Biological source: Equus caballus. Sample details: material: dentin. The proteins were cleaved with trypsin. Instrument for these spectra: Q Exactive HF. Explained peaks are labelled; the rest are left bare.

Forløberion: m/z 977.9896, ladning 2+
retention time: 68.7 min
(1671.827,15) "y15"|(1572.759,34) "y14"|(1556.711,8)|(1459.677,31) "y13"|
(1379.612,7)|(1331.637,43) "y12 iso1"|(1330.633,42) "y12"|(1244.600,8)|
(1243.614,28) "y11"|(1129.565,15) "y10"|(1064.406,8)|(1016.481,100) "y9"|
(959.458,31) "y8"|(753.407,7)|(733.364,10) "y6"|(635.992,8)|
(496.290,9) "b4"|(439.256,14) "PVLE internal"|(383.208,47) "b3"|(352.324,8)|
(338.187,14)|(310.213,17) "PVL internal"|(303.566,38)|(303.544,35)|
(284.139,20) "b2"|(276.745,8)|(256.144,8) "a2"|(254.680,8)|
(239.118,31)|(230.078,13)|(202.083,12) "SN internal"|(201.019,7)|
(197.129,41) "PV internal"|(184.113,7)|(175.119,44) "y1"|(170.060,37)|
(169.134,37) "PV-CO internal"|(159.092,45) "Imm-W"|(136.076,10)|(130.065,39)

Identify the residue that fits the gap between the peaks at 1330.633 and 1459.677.
The residue mass of glutamate (E) is 129.043, which matches the gap of 129.044.

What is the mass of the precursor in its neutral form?
With 1.00728 as the proton mass, (m/z − 1.00728) × 2 = 1953.965 Da.

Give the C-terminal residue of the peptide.
It is arginine (R).

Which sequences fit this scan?
WPVLESNIGPEGVWSER [99%]

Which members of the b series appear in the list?
b2, b3 and b4.

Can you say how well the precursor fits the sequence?
m/z calculated: 977.9865. Resulting error: +3.2 ppm.